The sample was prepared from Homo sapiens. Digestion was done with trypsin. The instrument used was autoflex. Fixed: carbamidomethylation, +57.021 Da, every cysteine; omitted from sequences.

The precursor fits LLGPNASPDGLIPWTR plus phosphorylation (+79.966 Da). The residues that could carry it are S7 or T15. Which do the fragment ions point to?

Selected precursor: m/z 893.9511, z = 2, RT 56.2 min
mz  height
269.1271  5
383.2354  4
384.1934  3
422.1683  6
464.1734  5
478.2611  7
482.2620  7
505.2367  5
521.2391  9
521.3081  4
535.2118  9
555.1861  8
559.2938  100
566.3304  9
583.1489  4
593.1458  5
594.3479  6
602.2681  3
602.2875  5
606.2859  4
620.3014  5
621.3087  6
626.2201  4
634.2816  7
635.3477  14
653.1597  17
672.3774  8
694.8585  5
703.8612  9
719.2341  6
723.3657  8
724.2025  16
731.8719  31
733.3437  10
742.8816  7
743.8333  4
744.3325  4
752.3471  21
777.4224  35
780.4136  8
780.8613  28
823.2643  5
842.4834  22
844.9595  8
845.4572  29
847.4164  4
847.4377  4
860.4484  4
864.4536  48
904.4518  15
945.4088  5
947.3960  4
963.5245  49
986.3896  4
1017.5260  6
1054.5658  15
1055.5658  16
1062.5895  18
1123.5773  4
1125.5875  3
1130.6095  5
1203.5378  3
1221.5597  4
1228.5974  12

The modified site is S7, giving LLGPNAS(ph)PDGLIPWTR. S7, not T15, is consistent with y4 at 559.2938, y7 at 842.4834 and y9 at 1054.5658.

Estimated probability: 99%
Labelled peaks: 478.26 -> b5-NH3, 559.29 -> y4, 566.33 -> b6, 602.29 -> y10-H2O++, 635.35 -> b7-H3PO4, 672.38 -> y5, 731.87 -> y14-H3PO4++, 743.83 -> y13-NH3++, 744.33 -> y13-NH3++ 13C, 752.35 -> y13++, 780.86 -> y14++, 842.48 -> y7, 844.96 -> precursor-H3PO4++, 847.44 -> b9-H3PO4, 904.45 -> b10-H3PO4, 945.41 -> b9, 1017.53 -> b11-H3PO4, 1054.57 -> y9, 1055.57 -> y9 13C, 1123.58 -> y10-H3PO4, 1130.61 -> b12-H3PO4, 1203.54 -> y10-H2O, 1221.56 -> y10, 1228.60 -> b12